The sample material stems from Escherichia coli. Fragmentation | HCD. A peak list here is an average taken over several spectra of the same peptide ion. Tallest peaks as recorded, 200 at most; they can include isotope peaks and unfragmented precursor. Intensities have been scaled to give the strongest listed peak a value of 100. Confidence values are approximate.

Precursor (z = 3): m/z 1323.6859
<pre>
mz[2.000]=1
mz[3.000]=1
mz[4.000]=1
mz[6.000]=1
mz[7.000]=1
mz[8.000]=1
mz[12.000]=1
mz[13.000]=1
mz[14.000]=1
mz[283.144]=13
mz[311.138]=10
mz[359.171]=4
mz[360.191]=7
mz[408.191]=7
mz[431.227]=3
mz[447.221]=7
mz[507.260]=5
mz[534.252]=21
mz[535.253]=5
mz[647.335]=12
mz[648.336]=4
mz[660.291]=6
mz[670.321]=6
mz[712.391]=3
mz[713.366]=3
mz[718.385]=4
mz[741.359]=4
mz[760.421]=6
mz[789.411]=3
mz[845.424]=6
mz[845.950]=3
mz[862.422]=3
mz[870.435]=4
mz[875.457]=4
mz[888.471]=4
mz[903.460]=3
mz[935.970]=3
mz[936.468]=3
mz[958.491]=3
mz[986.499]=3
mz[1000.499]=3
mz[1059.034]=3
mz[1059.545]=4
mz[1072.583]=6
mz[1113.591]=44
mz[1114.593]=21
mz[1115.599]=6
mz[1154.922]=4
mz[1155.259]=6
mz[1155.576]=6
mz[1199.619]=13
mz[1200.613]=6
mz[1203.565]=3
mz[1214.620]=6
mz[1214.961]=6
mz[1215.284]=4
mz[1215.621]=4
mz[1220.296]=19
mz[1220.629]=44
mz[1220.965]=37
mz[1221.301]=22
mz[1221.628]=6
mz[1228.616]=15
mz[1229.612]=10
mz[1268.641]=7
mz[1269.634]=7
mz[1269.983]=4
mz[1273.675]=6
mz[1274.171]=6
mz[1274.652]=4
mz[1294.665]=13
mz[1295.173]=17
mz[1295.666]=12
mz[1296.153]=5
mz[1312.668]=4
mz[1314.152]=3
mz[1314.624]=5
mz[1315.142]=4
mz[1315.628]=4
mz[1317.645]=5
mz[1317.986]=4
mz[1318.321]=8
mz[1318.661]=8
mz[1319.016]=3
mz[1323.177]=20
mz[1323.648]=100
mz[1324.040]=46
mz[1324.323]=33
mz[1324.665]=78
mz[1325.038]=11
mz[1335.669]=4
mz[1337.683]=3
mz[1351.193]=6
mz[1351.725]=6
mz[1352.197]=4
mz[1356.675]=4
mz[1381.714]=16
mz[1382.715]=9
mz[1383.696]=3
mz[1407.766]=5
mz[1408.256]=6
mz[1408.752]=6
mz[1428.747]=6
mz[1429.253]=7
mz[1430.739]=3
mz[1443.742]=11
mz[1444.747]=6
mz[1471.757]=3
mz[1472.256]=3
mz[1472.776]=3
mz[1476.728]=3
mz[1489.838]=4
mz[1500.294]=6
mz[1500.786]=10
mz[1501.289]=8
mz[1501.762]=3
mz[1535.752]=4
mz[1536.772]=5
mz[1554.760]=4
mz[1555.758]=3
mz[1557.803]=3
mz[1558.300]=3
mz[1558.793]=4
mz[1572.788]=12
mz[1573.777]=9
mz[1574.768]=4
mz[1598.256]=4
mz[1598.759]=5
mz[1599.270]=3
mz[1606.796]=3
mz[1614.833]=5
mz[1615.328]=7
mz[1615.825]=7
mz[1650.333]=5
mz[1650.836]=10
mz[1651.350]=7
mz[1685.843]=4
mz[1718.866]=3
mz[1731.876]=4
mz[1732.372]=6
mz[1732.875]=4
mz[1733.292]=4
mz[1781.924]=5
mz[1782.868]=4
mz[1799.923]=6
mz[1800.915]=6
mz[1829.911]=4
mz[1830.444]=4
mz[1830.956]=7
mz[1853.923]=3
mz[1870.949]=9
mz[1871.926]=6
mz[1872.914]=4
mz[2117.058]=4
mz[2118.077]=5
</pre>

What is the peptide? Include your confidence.
YFPVYANDGKLLPNFIFVANIESKDPQQIISGNEK
Posterior probability: 99%

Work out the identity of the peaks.
283.144 a2, 311.138 b2, 359.171 internal PNF, 360.191 internal PVY, 408.191 b3, 431.227 internal PVYA, 447.221 y4, 507.260 b4, 534.252 y5, 535.253 y5 iso1, 647.335 y6, 648.336 y6 iso1, 660.291 internal PVYAND, 670.321 b5, 713.366 y13-H2O 2+, 718.385 internal PNFIFV, 741.359 b6, 760.421 y7, 870.435 b15 2+, 888.471 y8, 935.970 y17 2+, 936.468 y17 2+ iso1, 1000.499 b17 2+, 1059.034 y19 2+, 1059.545 y19 2+ iso1, 1113.591 y10, 1114.593 y10 iso1, 1115.599 y10 iso2, 1155.576 b10, 1220.296 y33 3+, 1220.629 y33 3+ iso1, 1220.965 y33 3+ iso2, 1221.301 y33 3+ iso3, 1228.616 y11, 1229.612 y11 iso1, 1268.641 b11, 1269.634 b11 iso1, 1294.665 y23 2+, 1295.173 y23 2+ iso1, 1295.666 y23 2+ iso2, 1296.153 y23 2+ iso3, 1317.645 precursor-H2O 3+, 1317.986 precursor-H2O 3+ iso1, 1318.321 precursor-H2O 3+ iso2, 1318.661 precursor-H2O 3+ iso3, 1351.193 y24 2+, 1356.675 y12, 1381.714 b12, 1382.715 b12 iso1, 1383.696 b12 iso2, 1407.766 y25 2+, 1408.256 y25 2+ iso1, 1408.752 y25 2+ iso2, 1428.747 b25 2+, 1429.253 b25 2+ iso1, 1443.742 y13, 1444.747 y13 iso1, 1471.757 y26 2+, 1472.256 y26 2+ iso1, 1472.776 y26 2+ iso2, 1500.294 y27 2+, 1500.786 y27 2+ iso1, 1501.289 y27 2+ iso2, 1554.760 y14-H2O, 1555.758 y14-H2O iso1, 1557.803 y28 2+, 1558.300 y28 2+ iso1, 1558.793 y28 2+ iso2, 1572.788 y14, 1573.777 y14 iso1, 1574.768 y14 iso2, 1614.833 y29 2+, 1615.328 y29 2+ iso1, 1615.825 y29 2+ iso2, 1650.333 y30 2+, 1650.836 y30 2+ iso1, 1651.350 y30 2+ iso2, 1685.843 y15, 1731.876 y31 2+, 1732.372 y31 2+ iso1, 1732.875 y31 2+ iso2, 1781.924 y16-H2O, 1782.868 y16-NH3, 1799.923 y16, 1800.915 y16 iso1, 1829.911 y33 2+, 1853.923 y17-NH3, 1870.949 y17, 1871.926 y17 iso1, 1872.914 y17 iso2, 2117.058 y19, 2118.077 y19 iso1